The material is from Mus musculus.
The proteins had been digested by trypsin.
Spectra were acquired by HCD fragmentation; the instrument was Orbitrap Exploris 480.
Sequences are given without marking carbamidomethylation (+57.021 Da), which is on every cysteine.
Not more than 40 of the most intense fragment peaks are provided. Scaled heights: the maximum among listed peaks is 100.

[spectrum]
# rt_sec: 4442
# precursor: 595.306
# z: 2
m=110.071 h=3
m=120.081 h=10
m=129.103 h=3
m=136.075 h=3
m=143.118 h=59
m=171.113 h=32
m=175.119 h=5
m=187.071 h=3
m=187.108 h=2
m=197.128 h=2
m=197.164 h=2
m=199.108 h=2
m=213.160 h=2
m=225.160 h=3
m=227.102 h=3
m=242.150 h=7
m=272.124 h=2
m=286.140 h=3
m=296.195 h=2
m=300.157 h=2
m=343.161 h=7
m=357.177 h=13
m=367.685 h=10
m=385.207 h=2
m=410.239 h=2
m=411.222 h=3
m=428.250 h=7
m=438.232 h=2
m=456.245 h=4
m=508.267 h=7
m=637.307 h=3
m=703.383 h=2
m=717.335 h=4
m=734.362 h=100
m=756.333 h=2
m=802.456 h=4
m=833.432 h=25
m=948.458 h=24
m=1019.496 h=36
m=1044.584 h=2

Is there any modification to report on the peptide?
Modifications to report: none.

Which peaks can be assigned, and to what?
y1 = 175.119, y3 = 508.267, y4 = 637.307, y5 = 734.362, y5(2+) = 367.685, y6 = 833.432, y7 = 948.458, y8 = 1019.496, b2 = 171.113, b3 = 242.150, b4 = 357.177, b5 = 456.245, y5-17 = 717.335, b5-18 = 438.232, a2 = 143.118, a5 = 428.250, internal AD = 187.071, internal VP = 197.128, internal PE-28 = 199.108, internal PE = 227.102, internal ADV = 286.140, internal IAD = 300.157, immonium F = 120.081

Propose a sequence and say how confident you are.
* GIADVPEWFR, probability 99%